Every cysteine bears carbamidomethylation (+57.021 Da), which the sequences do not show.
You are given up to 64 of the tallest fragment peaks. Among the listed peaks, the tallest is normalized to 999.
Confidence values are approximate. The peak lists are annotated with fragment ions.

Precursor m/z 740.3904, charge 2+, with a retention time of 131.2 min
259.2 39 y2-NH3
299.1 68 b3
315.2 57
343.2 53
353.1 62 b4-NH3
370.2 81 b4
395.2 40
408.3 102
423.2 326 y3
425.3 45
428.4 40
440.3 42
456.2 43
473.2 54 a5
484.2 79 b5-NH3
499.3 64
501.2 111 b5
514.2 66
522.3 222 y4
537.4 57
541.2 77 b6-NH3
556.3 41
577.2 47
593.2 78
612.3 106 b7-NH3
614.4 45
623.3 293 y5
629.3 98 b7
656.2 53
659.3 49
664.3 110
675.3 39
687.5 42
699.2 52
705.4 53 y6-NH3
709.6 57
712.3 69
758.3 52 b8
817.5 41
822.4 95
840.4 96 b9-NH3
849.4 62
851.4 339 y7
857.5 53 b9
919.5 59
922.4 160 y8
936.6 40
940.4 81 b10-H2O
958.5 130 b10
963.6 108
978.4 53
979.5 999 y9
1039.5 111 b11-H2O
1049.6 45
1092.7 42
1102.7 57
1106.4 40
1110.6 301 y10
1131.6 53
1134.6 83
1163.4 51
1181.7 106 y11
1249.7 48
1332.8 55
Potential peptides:
1. LANAMGAEVTVFTR	very high, 99%
Modifications: none
Formula: C64H106N18O20S
Precursor mass error: +7.5 ppm
Cleavages seen: 9 of 13
Organism: Leishmania donovani
Precursor neutral mass: 1478.766 Da
Residues whose order the peaks leave open: L1-N3, F12-R14

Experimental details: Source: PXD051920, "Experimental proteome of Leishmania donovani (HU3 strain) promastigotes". Sample species: Leishmania donovani. Recorded for this sample: strain: HU3; material: promastigote cells; time: mid-logarithmic growth phase; medium: RPMI with 10% fetal bovine serum and hemin. Proteins were digested with trypsin. Acquired on LTQ Orbitrap Velos. Fragments were measured at unit resolution, so match them within 0.5 m/z.